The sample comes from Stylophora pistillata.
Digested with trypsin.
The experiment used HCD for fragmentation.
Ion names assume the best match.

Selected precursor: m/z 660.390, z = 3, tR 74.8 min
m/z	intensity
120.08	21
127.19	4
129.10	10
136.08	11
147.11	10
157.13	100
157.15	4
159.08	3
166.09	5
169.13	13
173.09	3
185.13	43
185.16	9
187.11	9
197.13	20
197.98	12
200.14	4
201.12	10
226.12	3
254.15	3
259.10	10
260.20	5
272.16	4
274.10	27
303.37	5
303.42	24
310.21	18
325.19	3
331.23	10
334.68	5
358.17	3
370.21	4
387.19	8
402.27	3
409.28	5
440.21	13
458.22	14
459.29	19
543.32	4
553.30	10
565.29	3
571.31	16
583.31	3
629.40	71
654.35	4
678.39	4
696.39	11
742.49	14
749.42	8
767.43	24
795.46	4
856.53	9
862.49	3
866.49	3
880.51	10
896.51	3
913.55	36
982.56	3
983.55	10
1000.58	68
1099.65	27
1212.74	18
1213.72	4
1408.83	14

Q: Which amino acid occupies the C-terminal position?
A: Lysine, i.e. K.

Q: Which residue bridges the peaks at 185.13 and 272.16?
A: Between the peaks lies a gap of 87.03, matching serine (S), for which the residue mass is 87.03.

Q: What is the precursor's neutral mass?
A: Neutral mass: 1978.148 Da; formula: (m/z − 1.00728) × 3.

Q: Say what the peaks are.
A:
147.11 → y1
260.20 → y2
331.23 → y3
402.27 → y4
459.29 → y5
629.40 → y7
742.49 → y8
856.53 → y9
913.55 → y10
1000.58 → y11
1099.65 → y12
1212.74 → y13
1408.83 → y15
185.13 → b2
272.16 → b3
458.22 → b5
571.31 → b6
767.43 → b8
880.51 → b9
129.10 → y1-18
896.51 → y10-17
982.56 → y11-18
983.55 → y11-17
254.15 → b3-18
325.19 → b4-18
440.21 → b5-18
553.30 → b6-18
749.42 → b8-18
862.49 → b9-18
157.13 → a2
543.32 → a6
159.08 → internal SA
169.13 → internal PV-28
187.11 → internal VS
197.13 → internal PV
201.12 → internal IS
259.10 → internal SGN
274.10 → internal SAD
310.21 → internal LPV
358.17 → internal VSGN
387.19 → internal ISAD
409.28 → internal PVLV

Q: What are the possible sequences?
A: AISADLPVLVSGNIGLGAALK (firm)

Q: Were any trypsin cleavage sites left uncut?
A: The peptide contains none.